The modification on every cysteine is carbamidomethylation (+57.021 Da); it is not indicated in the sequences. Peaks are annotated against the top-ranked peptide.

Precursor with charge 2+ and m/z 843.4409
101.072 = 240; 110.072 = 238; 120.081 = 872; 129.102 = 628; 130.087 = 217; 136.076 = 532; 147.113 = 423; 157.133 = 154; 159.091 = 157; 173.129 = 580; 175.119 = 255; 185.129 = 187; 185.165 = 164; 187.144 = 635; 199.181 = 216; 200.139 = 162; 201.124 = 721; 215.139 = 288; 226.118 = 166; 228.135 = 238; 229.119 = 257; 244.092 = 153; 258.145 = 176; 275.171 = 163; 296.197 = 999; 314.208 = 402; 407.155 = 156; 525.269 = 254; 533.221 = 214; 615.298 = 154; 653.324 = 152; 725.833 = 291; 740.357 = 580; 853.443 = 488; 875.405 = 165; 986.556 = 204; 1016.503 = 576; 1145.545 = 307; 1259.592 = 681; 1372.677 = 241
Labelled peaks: 147.113 [y1] | 275.171 [y2] | 525.269 [y4] | 653.324 [y5] | 740.357 [y6] | 853.443 [y7] | 1016.503 [y8] | 1145.545 [y9] | 1259.592 [y10] | 1372.677 [y11] | 201.124 [b2] | 314.208 [b3] | 129.102 [y1-18] | 130.087 [y1-17] | 258.145 [y2-17] | 296.197 [b3-18] | 173.129 [a2] | 200.139 [internal IN-28] | 228.135 [internal IN] | 244.092 [internal NE] | 407.155 [internal NEY] | 101.072 [Q immonium] | 136.076 [Y immonium]
Proposed peptide: LSIINEYLSQSYQK
P(correct): 99%
Lower-ranked matches: -
Modified residues: none; Formula: C76H120N18O25; Mass error: +0.0 ppm; Matched intensity: 66%; Bonds covered: 11 of 13; Precursor neutral mass: 1684.867 Da

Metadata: organism=Homo sapiens. Experimental condition: material: bladder tissue; method: LC-MS/MS, Q Exactive HF. Acquired with HCD fragmentation.